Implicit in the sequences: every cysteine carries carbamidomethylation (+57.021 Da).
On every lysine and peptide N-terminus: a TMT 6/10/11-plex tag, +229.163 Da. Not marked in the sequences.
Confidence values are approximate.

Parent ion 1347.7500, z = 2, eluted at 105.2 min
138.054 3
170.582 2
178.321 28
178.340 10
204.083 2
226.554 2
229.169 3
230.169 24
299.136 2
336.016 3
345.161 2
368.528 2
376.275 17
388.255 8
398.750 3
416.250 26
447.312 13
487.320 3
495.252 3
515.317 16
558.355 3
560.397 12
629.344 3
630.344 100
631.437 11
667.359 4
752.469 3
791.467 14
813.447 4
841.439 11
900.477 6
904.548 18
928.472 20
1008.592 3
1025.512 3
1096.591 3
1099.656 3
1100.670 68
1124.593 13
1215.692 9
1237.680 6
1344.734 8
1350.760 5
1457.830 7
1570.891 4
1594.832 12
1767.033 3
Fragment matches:
| m/z | ion |
|---|---|
| 376.275 | y1 +K |
| 447.312 | y2 +A |
| 560.397 | y3 +L |
| 631.437 | y4 +A |
| 791.467 | y5 +C |
| 904.548 | y6 +L |
| 1100.670 | y8 +PV |
| 1215.692 | y9 +D |
| 1344.734 | y10 +E |
| 1457.830 | y11 +L |
| 1767.033 | y14 +PVL |
| 416.250 | b1 +W |
| 515.317 | b2 +V |
| 630.344 | b3 +D |
| 841.439 | b5 +PN |
| 928.472 | b6 +S |
| 1124.593 | b8 +PV |
| 1237.680 | b9 +L |
| 1350.760 | b10 +L |
| 1594.832 | b12 +ED |
| 388.255 | a1 |
| 487.320 | a2 |
| 813.447 | a5 |
| 900.477 | a6 |
| 1096.591 | a8 |
| 299.136 | int PNS |
| 345.161 | int LCA |
| 230.169 | whole tag |
Suggested sequence: WVDPNSPVLLEDPVLCALAK, probability 99%
Modified residues: only the fixed ones | Monoisotopic mass: 2693.4868 Da | Error: -0.5 ppm | Intensity explained: 84% | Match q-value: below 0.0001 | Stretches of unproven order: P4-N5, P7-V8, P13-V14

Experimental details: The sample was prepared from Homo sapiens. Conditions of this sample: material: cultured cells. The digestion used trypsin. Acquisition: HCD on Orbitrap Fusion Lumos.